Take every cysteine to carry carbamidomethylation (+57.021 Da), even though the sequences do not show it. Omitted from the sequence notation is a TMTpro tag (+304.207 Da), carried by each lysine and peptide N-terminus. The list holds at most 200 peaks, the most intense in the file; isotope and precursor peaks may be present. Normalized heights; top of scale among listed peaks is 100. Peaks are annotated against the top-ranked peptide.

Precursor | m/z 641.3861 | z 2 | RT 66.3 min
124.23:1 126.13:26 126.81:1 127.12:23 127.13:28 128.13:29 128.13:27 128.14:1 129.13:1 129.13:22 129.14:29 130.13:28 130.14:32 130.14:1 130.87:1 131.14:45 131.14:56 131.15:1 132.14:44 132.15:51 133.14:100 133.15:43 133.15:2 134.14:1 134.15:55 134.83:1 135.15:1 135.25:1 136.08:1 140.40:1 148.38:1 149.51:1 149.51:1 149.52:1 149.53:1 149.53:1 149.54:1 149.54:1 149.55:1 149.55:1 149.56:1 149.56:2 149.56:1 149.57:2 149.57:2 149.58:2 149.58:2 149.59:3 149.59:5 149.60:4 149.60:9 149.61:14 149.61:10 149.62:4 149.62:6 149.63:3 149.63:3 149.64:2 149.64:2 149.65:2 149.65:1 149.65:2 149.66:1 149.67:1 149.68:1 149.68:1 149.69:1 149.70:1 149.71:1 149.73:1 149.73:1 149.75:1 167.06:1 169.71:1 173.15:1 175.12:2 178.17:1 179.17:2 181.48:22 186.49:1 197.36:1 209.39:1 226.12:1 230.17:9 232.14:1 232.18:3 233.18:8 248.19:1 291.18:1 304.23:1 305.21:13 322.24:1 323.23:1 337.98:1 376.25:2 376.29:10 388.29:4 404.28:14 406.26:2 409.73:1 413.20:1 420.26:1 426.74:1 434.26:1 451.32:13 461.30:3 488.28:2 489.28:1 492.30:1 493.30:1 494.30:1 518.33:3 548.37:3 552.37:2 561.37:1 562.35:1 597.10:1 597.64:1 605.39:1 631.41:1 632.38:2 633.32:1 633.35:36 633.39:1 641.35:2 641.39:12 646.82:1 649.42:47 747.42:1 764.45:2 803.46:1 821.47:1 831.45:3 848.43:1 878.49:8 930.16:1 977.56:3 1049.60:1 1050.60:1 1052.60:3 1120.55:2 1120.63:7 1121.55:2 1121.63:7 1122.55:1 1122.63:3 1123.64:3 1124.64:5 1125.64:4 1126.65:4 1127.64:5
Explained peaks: {"126.13": "reporter", "127.12": "reporter", "127.13": "reporter", "128.13": "reporter", "128.13": "reporter", "128.14": "reporter", "129.13": "reporter", "129.13": "reporter", "129.14": "reporter", "130.13": "reporter", "130.14": "reporter", "130.14": "reporter", "131.14": "reporter", "131.14": "reporter", "131.15": "reporter", "132.14": "reporter", "132.15": "reporter", "133.14": "reporter", "133.15": "reporter", "133.15": "reporter", "134.14": "reporter", "134.15": "reporter", "135.15": "reporter", "305.21": "cleaved tag", "376.29": "a_1", "404.28": "b_1", "451.32": "y_1", "461.30": "b_2", "518.33": "b_3", "552.37": "y_2", "631.41": "y_3-H2O", "632.38": "precursor-H2O²⁺", "633.35": "b_4", "641.39": "precursor²⁺", "649.42": "y_3", "747.42": "y_4-NH3", "764.45": "y_4", "803.46": "y_5-H2O", "821.47": "y_5", "831.45": "b_6", "878.49": "y_6"}
Possible sequences:
1) VGGDPTK (confidence 99%)
Modifications: only the fixed ones
Chemical formula: C44[13C]14H98N10[15N]4O17
Precursor error: -0.7 ppm
Cleavages seen: 6 of 6
Protein: Zinc fingers and homeoboxes protein 2 (Zhx2, Q8C0C0)
Protein positions: 751-757
Organism: Mus musculus

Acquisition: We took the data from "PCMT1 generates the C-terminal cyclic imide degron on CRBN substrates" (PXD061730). Species in the dataset: Homo sapiens and Mus musculus. Sample details: run type: fraction series; material: hippocampus; tmt channels: wild type and Crbn knockout mice (4 each); fraction: 4. Enzyme used for proteolysis: trypsin. Instrument = Orbitrap Eclipse; fragmentation = HCD.